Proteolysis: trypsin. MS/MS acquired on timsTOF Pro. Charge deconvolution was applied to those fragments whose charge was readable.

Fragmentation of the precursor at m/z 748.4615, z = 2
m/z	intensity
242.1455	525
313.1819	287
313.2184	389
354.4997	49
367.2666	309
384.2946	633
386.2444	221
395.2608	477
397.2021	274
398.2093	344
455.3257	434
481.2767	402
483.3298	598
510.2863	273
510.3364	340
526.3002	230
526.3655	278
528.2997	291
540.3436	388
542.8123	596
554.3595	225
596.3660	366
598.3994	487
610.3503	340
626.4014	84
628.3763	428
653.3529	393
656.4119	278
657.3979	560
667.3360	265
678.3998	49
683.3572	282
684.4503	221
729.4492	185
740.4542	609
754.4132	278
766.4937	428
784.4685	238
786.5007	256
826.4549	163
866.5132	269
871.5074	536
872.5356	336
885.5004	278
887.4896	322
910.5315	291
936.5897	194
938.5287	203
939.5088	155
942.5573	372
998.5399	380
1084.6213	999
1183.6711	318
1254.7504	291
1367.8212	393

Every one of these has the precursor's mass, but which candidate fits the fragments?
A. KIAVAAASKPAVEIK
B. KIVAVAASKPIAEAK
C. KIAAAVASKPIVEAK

A: KIAVAAASKPAVEIK.

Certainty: 99%
Peak identities: [(784.4685, "y7"), (871.5074, "y8"), (942.5573, "y9"), (1084.6213, "y11"), (542.8123, "y11^2+"), (1183.6711, "y12"), (1254.7504, "y13"), (1367.8212, "y14"), (313.2184, "b3"), (483.3298, "b5"), (554.3595, "b6"), (766.4937, "y7-H2O"), (395.2608, "b4-NH3"), (610.3503, "b13-NH3^2+"), (455.3257, "a5"), (526.3655, "a6"), (242.1455, "internal-AVA"), (313.1819, "internal-SKP"), (397.2021, "internal-PAVE"), (510.2863, "internal-PAVEI")]